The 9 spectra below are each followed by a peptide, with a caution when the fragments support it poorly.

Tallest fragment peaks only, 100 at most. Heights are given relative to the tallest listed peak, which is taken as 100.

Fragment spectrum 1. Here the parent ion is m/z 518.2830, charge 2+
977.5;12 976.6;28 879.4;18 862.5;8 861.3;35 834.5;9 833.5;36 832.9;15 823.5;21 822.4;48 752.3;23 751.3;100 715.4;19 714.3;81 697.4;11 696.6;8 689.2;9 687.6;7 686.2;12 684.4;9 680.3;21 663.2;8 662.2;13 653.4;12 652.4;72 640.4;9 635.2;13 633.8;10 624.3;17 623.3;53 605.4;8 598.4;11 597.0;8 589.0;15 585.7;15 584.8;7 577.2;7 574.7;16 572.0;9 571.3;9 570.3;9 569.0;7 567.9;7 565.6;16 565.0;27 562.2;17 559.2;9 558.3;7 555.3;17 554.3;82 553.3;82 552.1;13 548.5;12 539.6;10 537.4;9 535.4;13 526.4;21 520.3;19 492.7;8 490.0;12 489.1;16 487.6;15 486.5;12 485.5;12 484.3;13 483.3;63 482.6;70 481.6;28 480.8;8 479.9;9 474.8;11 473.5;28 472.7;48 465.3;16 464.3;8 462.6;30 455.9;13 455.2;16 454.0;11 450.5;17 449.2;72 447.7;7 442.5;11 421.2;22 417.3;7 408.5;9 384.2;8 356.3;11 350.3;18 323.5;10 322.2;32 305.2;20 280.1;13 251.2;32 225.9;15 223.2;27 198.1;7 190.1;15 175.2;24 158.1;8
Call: [Carbamidomethyl]-RAVVAC[Carbamidomethyl]FR (moderate, 75%)
Peaks accounted for:
- y6, 751.3
- y4, 553.3
- b6, 714.3
- y5, 652.4
- b4, 483.3
- y7, 822.4
- b7, 861.3
- y2, 322.2
- y1, 175.2
- y6 isotope, 752.3
- y7 isotope, 823.5
- y2-NH3, 305.2
- b6 isotope, 715.4
- b4-H2O or y3-NH3, 465.3
- b4 isotope, 484.3
- y5 isotope, 653.4
- a3, 356.3
- b6-NH3, 697.4
- b3, 384.2
- b7 isotope, 862.5
- y3-H2O, 464.3
- y1-NH3, 158.1
- b6-H2O, 696.6

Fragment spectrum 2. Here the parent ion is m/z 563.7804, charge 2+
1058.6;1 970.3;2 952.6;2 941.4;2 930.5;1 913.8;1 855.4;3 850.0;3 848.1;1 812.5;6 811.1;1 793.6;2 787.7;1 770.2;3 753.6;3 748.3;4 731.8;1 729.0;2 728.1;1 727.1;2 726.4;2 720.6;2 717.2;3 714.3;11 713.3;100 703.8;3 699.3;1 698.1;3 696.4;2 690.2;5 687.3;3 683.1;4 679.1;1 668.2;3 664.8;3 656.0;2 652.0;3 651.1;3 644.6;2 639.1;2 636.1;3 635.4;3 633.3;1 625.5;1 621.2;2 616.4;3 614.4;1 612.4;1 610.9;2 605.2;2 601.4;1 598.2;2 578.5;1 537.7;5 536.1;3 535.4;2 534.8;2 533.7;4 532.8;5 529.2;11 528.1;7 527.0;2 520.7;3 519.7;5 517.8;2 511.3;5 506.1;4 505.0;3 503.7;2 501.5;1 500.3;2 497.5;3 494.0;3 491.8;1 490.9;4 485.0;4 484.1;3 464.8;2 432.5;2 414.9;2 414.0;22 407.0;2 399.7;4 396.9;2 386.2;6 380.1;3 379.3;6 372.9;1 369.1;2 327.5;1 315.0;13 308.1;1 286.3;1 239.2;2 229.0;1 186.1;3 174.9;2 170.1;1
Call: [Carbamidomethyl]-AGEVPSPEAGR (moderate, 70%)
Peaks accounted for:
- y7, 713.3
- b4, 414.0
- b3, 315.0
- y5, 529.2
- y7 isotope, 714.3
- y8, 812.5
- a4, 386.2
- b2, 186.1
- y6, 616.4
- y9, 941.4
- b4 isotope, 414.9

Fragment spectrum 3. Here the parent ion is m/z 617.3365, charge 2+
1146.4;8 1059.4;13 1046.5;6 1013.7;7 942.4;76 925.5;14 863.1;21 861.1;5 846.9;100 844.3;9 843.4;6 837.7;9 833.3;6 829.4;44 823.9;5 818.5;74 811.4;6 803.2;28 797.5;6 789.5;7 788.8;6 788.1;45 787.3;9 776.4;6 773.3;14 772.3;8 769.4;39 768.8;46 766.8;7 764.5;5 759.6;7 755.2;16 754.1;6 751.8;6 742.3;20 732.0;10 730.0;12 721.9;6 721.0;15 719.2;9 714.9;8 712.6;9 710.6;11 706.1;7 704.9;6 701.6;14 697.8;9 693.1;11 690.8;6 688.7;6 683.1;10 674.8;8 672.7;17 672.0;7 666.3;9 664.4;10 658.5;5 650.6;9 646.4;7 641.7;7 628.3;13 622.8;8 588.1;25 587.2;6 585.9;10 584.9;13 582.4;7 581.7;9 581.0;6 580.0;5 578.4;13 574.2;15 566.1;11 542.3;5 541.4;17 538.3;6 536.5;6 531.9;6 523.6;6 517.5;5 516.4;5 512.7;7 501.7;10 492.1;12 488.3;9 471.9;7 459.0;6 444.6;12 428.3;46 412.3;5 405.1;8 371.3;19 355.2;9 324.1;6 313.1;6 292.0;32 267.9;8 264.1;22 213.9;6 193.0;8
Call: [Carbamidomethyl]-YALSNSIGPVR (strong, 85%)
Molecular formula: C54H88N16O17 | Precursor mass error: +5.8 ppm | From protein: Nidogen-1 (Nid1, P10493) | Position in protein: 649-659
Peaks accounted for:
- y9, 942.4
- y4, 428.3
- y8, 829.4
- b2, 292.0
- b5-H2O, 588.1
- a2, 264.1
- y7, 742.3
- y3, 371.3
- y5, 541.4
- y9-NH3, 925.5
- b10, 1059.4
- y6, 628.3
- b4, 492.1
- b6, 693.1
- a1, 193.0
- b3, 405.1
- y10, 1013.7
- y8-H2O, 811.4
- y5 isotope, 542.3

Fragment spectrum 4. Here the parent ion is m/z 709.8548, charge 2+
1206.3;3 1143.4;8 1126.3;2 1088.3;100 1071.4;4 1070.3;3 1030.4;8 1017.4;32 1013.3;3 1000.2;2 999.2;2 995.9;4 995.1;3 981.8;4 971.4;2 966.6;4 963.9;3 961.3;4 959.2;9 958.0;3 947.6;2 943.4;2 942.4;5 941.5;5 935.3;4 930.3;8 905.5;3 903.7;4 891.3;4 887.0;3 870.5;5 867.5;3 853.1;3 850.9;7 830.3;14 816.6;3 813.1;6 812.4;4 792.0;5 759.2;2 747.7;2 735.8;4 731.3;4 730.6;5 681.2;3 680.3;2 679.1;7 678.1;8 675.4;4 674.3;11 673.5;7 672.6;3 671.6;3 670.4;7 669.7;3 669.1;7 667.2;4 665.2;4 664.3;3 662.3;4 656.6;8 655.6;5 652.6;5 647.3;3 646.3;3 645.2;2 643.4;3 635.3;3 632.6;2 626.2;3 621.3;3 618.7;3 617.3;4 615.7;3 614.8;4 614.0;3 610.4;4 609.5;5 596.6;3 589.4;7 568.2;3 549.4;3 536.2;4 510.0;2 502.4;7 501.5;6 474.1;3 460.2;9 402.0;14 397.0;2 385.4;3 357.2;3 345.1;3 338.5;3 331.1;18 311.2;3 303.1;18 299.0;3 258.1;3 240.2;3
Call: [Carbamidomethyl]-C[Carbamidomethyl]IASNQVEALEK (moderate, 70%)
Peaks accounted for:
- y10, 1088.3
- y9, 1017.4
- b2, 331.1
- a2, 303.1
- b7, 830.3
- b3, 402.0
- y4, 460.2
- b8, 959.2
- b9, 1030.4
- y8, 930.3
- b10, 1143.4
- y5, 589.4
- b6, 731.3
- b7-H2O, 812.4
- b9-NH3, 1013.3

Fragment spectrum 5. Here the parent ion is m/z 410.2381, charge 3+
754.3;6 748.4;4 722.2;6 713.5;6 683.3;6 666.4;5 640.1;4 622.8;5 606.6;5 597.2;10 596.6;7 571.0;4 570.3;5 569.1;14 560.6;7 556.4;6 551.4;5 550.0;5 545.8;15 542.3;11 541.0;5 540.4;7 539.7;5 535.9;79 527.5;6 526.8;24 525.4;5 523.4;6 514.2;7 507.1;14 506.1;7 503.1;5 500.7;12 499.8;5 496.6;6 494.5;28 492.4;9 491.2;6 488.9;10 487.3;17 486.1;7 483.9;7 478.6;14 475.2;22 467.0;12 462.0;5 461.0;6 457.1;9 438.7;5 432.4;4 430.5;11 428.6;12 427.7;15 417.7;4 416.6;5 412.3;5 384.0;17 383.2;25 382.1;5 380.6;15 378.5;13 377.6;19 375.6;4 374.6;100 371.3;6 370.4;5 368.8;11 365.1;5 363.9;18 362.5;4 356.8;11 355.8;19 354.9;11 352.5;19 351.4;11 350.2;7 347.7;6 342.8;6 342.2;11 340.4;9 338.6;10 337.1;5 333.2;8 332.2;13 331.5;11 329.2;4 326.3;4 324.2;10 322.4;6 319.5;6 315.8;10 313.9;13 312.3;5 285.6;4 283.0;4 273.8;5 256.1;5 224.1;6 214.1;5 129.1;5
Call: [Carbamidomethyl]-TPIKDAATGAVK (moderate, 70%)
Peaks accounted for:
- y4, 374.6
- y11 2+, 535.9
- y5, 475.2
- b7 2+, 377.6
- y10 2+, 487.3
- b6 2+, 342.2
- b10 2+, 492.4
- b7, 754.3
- b6, 683.3
- b2, 256.1
- y4 isotope, 375.6

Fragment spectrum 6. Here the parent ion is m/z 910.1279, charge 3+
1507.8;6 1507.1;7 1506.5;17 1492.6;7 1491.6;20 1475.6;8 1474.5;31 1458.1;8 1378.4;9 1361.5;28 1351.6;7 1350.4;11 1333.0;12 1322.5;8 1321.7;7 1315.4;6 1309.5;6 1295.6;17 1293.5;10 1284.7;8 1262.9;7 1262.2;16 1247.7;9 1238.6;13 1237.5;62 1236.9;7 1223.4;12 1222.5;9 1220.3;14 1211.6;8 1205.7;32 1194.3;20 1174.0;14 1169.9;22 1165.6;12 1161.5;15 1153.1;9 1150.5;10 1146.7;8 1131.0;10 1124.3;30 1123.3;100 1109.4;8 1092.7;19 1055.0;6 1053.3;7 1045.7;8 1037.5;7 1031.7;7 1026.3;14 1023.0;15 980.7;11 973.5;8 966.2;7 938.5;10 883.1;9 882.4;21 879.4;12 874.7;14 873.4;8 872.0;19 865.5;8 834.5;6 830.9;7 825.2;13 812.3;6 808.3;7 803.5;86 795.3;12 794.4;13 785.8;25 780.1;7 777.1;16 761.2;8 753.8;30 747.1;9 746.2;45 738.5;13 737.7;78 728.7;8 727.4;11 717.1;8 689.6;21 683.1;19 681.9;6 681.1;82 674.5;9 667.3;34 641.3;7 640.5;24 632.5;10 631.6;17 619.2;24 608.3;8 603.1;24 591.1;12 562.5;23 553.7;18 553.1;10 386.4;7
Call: [Carbamidomethyl]-QRPGQGLEWIGVINPGSGGTNYNEK (moderate, 70%)
Peaks accounted for:
- y11, 1123.3
- b14 2+, 803.5
- b6, 681.1
- y12, 1237.5
- b13 2+, 746.2
- y5, 667.3
- y15 2+, 753.8
- y11 isotope, 1124.3
- b11 2+, 640.5
- y12 2+, 619.2
- b22 2+, 1169.9
- y8, 882.4
- b13, 1491.6
- y23 2+, 1194.3
- y15, 1506.5
- y10, 1026.3
- b7, 794.4
- y12 isotope, 1238.6
- y7, 825.2
- y13, 1350.4
- y4, 553.1
- b10, 1222.5
- b9, 1109.4
- b13 isotope, 1492.6
- y7-NH3, 808.3
- b20 2+, 1031.7
- y13 isotope, 1351.6

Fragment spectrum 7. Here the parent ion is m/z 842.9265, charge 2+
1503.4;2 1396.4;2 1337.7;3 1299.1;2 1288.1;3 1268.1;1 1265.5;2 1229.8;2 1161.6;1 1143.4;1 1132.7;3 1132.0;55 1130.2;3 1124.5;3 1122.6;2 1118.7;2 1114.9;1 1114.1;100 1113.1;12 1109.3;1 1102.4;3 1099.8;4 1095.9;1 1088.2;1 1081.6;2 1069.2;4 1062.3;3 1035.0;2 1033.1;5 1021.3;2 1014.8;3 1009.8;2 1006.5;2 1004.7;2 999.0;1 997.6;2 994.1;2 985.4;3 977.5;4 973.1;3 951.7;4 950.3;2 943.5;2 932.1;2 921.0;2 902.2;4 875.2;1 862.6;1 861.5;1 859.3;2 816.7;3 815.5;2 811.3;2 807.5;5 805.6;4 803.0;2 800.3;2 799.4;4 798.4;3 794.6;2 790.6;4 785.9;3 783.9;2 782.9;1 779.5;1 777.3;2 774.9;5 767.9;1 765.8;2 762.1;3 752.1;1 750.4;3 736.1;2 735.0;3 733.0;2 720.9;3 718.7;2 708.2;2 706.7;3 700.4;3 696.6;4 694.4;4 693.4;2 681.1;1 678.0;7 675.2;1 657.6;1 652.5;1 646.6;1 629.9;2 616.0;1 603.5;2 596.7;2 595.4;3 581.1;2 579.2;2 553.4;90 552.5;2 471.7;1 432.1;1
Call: not identified

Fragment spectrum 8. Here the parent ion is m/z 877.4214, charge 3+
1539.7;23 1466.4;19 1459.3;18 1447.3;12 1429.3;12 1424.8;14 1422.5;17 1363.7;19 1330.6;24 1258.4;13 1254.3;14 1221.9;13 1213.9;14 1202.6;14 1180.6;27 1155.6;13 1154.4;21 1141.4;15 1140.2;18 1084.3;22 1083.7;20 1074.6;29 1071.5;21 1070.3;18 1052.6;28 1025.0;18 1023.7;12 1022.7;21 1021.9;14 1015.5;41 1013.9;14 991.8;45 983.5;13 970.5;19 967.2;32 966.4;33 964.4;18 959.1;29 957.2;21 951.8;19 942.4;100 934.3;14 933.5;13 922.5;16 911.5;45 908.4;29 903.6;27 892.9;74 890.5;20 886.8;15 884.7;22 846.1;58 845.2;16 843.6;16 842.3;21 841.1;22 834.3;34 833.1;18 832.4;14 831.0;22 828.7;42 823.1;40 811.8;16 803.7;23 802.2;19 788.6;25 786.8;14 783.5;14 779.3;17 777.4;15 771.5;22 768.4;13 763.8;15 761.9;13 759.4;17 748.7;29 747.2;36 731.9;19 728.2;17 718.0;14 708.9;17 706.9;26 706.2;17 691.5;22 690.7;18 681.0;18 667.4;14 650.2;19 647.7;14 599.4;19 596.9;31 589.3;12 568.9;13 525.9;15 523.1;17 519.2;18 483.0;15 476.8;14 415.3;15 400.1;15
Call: EEQNFVVQN[Deamidated]EINNM[Oxidation]SFLITDTK (very weak, 15%) / EEQNFVVQNEIN[Deamidated]NM[Oxidation]SFLITDTK (very weak, 10%) / EEQNFVVQNEINN[Deamidated]M[Oxidation]SFLITDTK (very weak, 10%) / EEQNFVVQ[Deamidated]NEINNM[Oxidation]SFLITDTK (very weak, 5%)
Localization is not certain.
Peaks accounted for for the leading candidate:
- y16 2+, 942.4
- y15 2+, 892.9
- y17 2+, 991.8
- y14 2+, 828.7
- b6, 747.2
- y12 2+, 706.9
- y13 2+ or b13-H2O 2+, 771.5
- b18 2+, 1084.3
- y9 or b9-H2O, 1071.5
- y11 2+, 650.2

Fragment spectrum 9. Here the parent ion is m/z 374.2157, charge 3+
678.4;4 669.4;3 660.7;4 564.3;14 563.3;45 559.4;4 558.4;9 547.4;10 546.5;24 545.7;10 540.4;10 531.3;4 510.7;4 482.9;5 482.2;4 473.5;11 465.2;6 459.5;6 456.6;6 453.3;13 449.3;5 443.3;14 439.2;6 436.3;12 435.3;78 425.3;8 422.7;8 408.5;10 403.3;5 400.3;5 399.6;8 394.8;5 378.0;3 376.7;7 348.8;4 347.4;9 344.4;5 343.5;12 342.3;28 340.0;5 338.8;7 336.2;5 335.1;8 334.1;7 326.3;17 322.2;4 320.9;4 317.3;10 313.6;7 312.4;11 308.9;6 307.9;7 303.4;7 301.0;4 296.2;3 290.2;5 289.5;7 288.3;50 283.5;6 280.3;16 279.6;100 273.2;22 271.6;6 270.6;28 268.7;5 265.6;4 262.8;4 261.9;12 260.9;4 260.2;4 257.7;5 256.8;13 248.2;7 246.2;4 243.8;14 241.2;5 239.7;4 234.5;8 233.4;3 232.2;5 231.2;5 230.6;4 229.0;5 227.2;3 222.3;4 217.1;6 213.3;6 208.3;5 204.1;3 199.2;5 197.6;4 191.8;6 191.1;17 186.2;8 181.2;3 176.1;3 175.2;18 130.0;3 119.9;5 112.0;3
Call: [Carbamidomethyl]-RKTDQFLR (moderate, 70%)
Peaks accounted for:
- b4 2+, 279.6
- y3, 435.3
- y2, 288.3
- y4, 563.3
- b4-H2O 2+, 270.6
- b2, 342.3
- y1, 175.2
- b3, 443.3
- y4 isotope, 564.3
- y3 isotope, 436.3
- b6-H2O 2+, 408.5
- b4, 558.4
- b3-H2O, 425.3
- a1, 186.2
- b4 isotope, 559.4
- y5, 678.4

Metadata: Sample source (organism): Mus musculus. The study maps proteins that bind the cardiac ryanodine receptor RyR2 in mouse ventricles and asks how phosphorylation at serine 2814 changes these interactions. Wild-type ventricular lysates were pulled down with anti-RyR2 antibody, IgG isotype control or beads only. Parallel anti-RyR2 pull-downs were done from wild-type, S2814A (non-phosphorylatable) and S2814D (phosphomimetic) knock-in mice. Protease for the digest: trypsin. Which instrument and fragmentation? LTQ Orbitrap Discovery and CID. MS2 resolution: low (0.5 m/z tolerance).